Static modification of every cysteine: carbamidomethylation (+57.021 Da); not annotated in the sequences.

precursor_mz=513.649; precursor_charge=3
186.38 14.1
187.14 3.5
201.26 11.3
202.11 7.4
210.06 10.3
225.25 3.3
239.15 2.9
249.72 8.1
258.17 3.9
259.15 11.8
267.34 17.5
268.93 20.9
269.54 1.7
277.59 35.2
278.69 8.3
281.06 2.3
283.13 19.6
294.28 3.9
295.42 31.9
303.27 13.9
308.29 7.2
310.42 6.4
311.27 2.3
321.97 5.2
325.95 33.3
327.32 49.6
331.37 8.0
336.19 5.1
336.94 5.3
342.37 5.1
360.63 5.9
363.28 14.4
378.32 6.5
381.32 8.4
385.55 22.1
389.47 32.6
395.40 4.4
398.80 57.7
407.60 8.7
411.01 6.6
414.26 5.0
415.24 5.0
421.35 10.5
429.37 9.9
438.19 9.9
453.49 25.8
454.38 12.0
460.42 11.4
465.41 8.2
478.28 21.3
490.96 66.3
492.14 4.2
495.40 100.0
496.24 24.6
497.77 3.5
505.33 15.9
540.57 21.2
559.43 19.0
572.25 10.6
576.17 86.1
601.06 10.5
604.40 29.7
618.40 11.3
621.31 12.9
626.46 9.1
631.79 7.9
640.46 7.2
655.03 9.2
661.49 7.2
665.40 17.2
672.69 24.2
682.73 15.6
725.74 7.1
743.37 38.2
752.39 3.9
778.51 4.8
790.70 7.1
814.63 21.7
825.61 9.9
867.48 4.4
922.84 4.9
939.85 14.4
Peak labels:
327.32,b3
336.94,y6++
389.47,y3
398.80,b8++
460.42,y4
490.96,b10++
540.57,b11++ or y11-H2O++
559.43,y5
576.17,b12++
626.46,b6
640.46,b13++
672.69,y6
743.37,y7
814.63,y8
867.48,b9
First choice: RGIDLAVAAIVAELK, 99%
Modifications: none | Matched intensity: 36% | Cleavages seen: 9 of 14 | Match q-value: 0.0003

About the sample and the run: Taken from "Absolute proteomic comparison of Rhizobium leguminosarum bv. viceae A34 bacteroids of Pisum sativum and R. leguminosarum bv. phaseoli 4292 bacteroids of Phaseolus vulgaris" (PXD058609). Sample conditions: material: root nodule bacteroids. The protease used was trypsin. Data were collected with CID fragmentation on LTQ Orbitrap. Low-resolution MS/MS; allow 0.5 m/z on fragment masses.